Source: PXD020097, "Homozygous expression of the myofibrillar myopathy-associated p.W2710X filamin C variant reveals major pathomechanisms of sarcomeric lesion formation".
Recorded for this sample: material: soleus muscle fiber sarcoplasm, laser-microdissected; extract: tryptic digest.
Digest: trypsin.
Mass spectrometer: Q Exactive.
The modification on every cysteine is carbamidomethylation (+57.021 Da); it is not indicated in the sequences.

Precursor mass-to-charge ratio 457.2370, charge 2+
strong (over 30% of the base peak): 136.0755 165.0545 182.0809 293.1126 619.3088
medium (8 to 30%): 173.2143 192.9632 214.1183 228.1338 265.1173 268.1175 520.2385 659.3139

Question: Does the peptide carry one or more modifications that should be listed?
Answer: No, none.

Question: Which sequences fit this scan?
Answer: YEINVLY - near certain, 98%

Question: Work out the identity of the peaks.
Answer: [(136.08, "Imm-Y"), (182.08, "y1"), (214.12, "NV internal"), (228.13, "IN internal"), (265.12, "a2"), (293.11, "b2"), (520.24, "b4"), (619.31, "b5")]